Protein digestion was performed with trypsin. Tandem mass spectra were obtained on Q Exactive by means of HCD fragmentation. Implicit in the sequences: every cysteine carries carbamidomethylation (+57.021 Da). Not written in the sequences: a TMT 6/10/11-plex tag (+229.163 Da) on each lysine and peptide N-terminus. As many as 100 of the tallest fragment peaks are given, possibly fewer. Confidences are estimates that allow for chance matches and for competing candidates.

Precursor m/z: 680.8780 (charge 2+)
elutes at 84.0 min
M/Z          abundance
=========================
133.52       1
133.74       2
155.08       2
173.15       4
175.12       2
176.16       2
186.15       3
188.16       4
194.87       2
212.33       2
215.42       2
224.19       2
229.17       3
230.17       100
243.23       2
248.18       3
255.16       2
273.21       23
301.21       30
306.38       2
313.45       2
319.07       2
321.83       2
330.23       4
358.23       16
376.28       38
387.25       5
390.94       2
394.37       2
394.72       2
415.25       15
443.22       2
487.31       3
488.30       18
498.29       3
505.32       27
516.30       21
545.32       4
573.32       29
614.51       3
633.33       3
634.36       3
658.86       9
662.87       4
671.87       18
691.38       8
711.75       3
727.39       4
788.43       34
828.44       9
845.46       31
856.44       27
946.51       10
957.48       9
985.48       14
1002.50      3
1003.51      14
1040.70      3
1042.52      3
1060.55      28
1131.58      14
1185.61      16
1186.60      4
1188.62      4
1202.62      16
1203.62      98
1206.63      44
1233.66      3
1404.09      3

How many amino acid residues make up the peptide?
It has 10 residues.

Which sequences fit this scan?
AGGTGPGEEK
Estimated confidence: very strong, 99%
Also possible: none close

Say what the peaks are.
155.08: int(GP); 230.17: tag ion; 273.21: a(1); 301.21: b(1); 330.23: a(2); 358.23: b(2); 376.28: y(1); 387.25: a(3); 394.72: y(5)²⁺; 415.25: b(3); 487.31: y(2)-H2O; 488.30: a(4); 498.29: b(4)-H2O; 505.32: y(2); 516.30: b(4); 545.32: a(5); 573.32: b(5); 634.36: y(3); 671.87: p-H2O²⁺; 691.38: y(4); 727.39: b(7); 788.43: y(5); 828.44: a(8); 845.46: y(6); 856.44: b(8); 946.51: y(7); 957.48: a(9); 985.48: b(9); 1060.55: y(9)

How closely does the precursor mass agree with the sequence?
The computed m/z is 680.8773; the error is therefore +1.1 ppm.